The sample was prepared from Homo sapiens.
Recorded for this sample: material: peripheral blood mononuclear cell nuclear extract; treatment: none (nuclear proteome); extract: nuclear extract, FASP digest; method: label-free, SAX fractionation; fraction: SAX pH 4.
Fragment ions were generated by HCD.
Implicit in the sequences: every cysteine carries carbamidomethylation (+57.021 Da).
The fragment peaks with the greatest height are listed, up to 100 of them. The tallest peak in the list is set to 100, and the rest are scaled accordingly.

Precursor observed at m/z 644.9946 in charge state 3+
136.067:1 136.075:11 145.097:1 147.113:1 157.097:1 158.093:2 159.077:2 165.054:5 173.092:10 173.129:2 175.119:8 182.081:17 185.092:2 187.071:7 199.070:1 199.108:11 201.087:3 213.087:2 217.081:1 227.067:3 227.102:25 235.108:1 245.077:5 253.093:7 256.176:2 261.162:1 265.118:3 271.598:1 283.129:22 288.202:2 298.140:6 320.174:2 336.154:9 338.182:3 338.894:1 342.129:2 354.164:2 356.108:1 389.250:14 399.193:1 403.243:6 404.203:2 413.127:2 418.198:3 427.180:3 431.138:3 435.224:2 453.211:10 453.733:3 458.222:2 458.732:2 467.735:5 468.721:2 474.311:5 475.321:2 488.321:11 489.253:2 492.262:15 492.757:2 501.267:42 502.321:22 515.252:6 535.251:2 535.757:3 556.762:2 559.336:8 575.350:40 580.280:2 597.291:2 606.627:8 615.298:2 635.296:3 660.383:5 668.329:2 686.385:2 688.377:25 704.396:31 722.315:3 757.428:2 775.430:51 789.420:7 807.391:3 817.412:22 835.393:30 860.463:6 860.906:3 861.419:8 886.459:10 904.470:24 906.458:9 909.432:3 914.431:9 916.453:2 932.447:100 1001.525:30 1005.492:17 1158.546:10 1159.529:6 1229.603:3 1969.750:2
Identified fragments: b8 932.447; y7 775.430; y9 2+ 501.267; y5 575.350; y6 704.396; y9 1001.525; b6 688.377; PE internal 227.102; y8 904.470; b7 817.412; b4 502.321; y9-H2O 2+ 492.262; y3 389.250; PE-CO internal 199.108; y4 488.321; b10 1158.546; y8-H2O 886.459; EA-CO internal 173.092; b8-H2O 914.431; y1 175.119; b5 559.336; a7 789.420; GE internal 187.071; b3 403.243; b9 2+ 515.252; PEA internal 298.140; ED internal 245.077; a6 660.383; GEED internal 431.138; EA internal 201.087; PEAE internal 427.180; ED-H2O internal 227.067; y2 288.202; y7-H2O 757.428; y9-NH3 2+ 492.757; DP internal 213.087; EDP internal 342.129; y1-NH3 158.093; DP-CO internal 185.092; y6-H2O 686.385; b2 256.176; b11 2+ 615.298; GE-CO internal 159.077; ES-H2O internal 199.070; VG internal 157.097; ES internal 217.081
ID: RVFVGEEDPEAESVTLR (prob. 0.99)
Calculated mass: 1931.9589 Da
Share of listed intensity explained: 70%
Backbone bonds with an ion: 15 of 16
Taxon: Homo sapiens
Order not shown by the fragments: R1-V2